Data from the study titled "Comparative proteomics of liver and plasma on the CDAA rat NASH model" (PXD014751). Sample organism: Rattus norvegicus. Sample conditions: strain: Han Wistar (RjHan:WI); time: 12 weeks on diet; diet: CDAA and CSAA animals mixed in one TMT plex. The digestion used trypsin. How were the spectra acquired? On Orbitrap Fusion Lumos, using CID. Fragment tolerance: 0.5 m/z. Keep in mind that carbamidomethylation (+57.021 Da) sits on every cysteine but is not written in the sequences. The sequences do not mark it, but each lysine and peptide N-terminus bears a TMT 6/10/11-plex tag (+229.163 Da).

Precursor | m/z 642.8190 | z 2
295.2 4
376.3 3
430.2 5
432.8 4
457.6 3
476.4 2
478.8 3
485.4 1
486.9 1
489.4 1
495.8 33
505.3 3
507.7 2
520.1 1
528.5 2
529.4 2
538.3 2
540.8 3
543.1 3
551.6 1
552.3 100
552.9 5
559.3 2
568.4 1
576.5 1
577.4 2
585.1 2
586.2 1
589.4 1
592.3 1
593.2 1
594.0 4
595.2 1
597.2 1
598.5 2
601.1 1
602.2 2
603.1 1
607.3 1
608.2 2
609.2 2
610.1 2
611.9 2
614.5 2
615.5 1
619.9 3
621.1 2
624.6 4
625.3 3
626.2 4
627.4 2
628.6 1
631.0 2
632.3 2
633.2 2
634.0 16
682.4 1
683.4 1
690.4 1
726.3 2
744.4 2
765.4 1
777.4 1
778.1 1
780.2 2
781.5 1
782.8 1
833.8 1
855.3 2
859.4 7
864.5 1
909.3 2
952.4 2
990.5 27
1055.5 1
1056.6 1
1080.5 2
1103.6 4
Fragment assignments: 295.2 is y2, 855.3 is y7, 430.2 is b2, 859.4 is b6, 990.5 is b7, 1103.6 is b8, 634.0 is parent-18^2+
Candidates:
1) TVEGQDMLY (99%)
PTMs: only the fixed ones
Elemental formula: C53[13C]4H90N11[15N]O19S
Precursor mass error: -2.8 ppm
Matched intensity: 20%
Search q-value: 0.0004
Protein's organism: Rattus norvegicus
Measured neutral mass: 1283.623 Da
Specificity: one end was not made by the enzyme
Residues whose order the peaks leave open: T1-V2, E3-D6